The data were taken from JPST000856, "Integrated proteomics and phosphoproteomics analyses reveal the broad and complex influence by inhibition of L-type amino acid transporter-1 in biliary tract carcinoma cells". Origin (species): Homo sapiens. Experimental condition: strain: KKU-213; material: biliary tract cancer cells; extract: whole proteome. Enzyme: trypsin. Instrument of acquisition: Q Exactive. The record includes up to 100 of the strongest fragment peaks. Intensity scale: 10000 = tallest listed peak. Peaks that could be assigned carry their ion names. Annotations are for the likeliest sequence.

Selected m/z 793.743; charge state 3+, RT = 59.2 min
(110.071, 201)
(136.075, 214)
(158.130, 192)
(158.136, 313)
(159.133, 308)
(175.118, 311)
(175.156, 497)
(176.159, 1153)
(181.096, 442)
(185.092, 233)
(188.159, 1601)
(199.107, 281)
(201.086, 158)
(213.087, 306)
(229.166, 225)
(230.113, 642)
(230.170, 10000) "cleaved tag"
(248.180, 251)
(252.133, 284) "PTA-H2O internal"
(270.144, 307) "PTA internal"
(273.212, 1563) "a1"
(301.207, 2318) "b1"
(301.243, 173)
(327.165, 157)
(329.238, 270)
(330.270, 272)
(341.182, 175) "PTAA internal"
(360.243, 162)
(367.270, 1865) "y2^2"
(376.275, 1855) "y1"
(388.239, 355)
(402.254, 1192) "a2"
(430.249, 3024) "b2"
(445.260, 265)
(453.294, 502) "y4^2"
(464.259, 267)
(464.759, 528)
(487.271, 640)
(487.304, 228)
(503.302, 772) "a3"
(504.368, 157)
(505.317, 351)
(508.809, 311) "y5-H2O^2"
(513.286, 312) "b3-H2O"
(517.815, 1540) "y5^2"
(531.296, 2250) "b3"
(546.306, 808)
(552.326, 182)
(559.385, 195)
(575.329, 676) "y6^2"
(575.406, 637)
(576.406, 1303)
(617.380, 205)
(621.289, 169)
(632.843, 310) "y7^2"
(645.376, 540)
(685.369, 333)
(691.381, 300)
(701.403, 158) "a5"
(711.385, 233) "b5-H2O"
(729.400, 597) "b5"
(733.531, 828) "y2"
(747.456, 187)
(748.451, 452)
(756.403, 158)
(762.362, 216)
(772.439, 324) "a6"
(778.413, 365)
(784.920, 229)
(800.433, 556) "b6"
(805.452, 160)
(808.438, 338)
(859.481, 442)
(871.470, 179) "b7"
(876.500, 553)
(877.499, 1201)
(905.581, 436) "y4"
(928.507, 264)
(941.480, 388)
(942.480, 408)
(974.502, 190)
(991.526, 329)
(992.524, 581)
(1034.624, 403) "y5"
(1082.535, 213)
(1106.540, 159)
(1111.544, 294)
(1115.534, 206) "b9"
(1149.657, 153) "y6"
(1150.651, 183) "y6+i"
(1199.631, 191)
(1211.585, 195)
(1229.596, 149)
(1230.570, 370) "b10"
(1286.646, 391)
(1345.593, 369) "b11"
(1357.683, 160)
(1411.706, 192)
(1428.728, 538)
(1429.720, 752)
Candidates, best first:
1. (tmt)-AETPTAAEDDN(deam)EGDK(tmt)K(tmt) 0.99
Mods: a TMT 6/10/11-plex tag on the N-terminus, deamidation on N11, a TMT 6/10/11-plex tag on K15 and a TMT 6/10/11-plex tag on K16; Molecular formula: C91[13C]12H166N21[15N]3O39; Theoretical neutral mass: 2378.2058 Da; Protein: Eukaryotic translation initiation factor 5B (EIF5B, O60841); Position in protein: 299-314; Observed mass: 2378.207 Da; Residues the ladder does not order: P4-T5, E8-D9, G13-D14